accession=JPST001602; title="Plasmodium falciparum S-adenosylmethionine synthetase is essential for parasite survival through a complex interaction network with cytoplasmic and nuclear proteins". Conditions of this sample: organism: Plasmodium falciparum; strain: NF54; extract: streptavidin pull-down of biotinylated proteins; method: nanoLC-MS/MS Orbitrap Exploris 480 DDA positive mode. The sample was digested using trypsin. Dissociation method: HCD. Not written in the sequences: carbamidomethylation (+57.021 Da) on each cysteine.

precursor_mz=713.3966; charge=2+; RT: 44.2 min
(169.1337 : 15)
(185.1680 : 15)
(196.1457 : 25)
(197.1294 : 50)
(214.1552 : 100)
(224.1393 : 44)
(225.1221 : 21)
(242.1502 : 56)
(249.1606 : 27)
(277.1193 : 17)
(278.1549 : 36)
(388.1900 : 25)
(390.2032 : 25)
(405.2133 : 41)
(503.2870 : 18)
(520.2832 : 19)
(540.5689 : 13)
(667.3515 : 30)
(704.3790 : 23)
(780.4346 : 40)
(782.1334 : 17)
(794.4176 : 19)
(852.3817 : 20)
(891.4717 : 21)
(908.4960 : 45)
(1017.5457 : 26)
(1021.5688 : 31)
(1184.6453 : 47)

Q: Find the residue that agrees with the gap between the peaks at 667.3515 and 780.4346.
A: Here the gap is 113.0831, a match for leucine or isoleucine (L/I) with its residue mass of 113.0841.

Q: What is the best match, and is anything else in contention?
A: QLYIQLFEIMK 99%

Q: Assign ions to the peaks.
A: a2 at 214.1552, b2-H2O at 224.1393, b2-NH3 at 225.1221, b2 at 242.1502, int(FE) at 277.1193, y2 at 278.1549, b3-NH3 at 388.1900, int(LFE) at 390.2032, b3 at 405.2133, int(LFEI) at 503.2870, y4 at 520.2832, y5 at 667.3515, y6 at 780.4346, y7-NH3 at 891.4717, y7 at 908.4960, b8-H2O at 1017.5457, y9 at 1184.6453

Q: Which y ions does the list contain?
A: y2, y4, y5, y6, y7 and y9.

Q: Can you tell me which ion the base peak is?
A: For m/z 214.1552, the assignment is a2: the first 2 residues (QL), charge 1+, minus CO.

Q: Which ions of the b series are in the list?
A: b2 and b3.

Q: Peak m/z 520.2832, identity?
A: The peak at m/z 520.2832 is the ion y4, which here means the last 4 residues (EIMK), charge 1+.